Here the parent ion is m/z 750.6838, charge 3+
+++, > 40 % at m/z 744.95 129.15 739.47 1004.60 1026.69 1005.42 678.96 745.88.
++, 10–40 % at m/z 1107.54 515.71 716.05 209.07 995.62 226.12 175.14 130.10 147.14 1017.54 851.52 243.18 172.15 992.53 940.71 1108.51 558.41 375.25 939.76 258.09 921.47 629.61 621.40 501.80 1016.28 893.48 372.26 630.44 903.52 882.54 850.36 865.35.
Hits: {"NKEDQYDHLDAADMTKVEK": "99%"}
Modifications: none | Chemical formula: C94H148N26O36S | Error: +1.1 ppm | Share of listed intensity explained: 52% | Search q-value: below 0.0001 | Protein match: Heat shock 70 kDa protein 4 (HSPA4, P34932) | Species: Homo sapiens | Observed mass: 2249.030 Da | Order taken from the database: N1-K2, Q5-D7, D13-K16, V17-E18
Peak identities: y1-H2O (129.15), y1 (147.14), b2-NH3 (226.12), b2 (243.18), y2-H2O (258.09), b3 (372.26), y3 (375.25), b8²⁺ (515.71), b10²⁺ (629.61), prec-H2O³⁺ (744.95), y7 (850.36), b15-H2O²⁺ or a7 (865.35), y15²⁺ (882.54), b7 (893.48), y8-H2O (903.52), y8 (921.47), y16²⁺ (939.76), y9 (992.53), y17²⁺ (1004.60), y10 (1107.54), y10 13C (1108.51)

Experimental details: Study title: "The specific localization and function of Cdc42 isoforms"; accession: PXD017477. The sample analysed here came from Homo sapiens. Digestion protease: trypsin. How were the spectra acquired? On Orbitrap Fusion, using HCD. MS2 resolution: low (0.5 m/z tolerance).